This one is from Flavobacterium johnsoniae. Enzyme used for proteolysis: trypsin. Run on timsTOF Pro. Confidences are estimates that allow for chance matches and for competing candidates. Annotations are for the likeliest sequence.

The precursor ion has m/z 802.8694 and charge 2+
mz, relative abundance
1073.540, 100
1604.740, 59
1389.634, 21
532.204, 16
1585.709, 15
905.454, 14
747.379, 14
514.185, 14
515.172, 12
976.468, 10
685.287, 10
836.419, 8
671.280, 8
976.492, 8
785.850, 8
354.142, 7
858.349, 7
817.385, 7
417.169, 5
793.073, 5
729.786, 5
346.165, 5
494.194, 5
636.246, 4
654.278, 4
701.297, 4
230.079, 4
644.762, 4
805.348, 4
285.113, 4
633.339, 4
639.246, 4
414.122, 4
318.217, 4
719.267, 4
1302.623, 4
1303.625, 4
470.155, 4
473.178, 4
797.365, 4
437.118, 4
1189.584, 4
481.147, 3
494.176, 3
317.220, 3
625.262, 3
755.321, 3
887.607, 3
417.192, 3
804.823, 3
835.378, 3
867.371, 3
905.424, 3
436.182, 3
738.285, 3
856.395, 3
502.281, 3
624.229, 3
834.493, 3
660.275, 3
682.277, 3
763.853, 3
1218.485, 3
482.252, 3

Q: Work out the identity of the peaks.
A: 317.220: y3 +VAK, 633.339: y6 +MNA, 747.379: y7 +N, 905.454: y9 +AS, 976.492: y10 +A, 1073.540: y11 +P, 1302.623: y13 +ND, 1389.634: y14 +S, 417.169: b4, 532.204: b5 +D, 858.349: b9, 817.385: y8-NH3, 514.185: b5-H2O, 515.172: b5-NH3, 682.277: b7-H2O, 1604.740: parent, 230.079: internal-ND, 1303.625: y13 isotope

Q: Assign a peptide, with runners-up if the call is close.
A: NTSNDPAASNMNAVAK [99%]

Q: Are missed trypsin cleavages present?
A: None.

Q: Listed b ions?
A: b4, b5 and b9.

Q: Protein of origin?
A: Starch-binding associating with outer membrane (SAMN05444388_10230, A0A1M5IBU1), residues 111 to 126.

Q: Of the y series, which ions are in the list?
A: y3, y6, y7, y9, y10, y11, y13 and y14.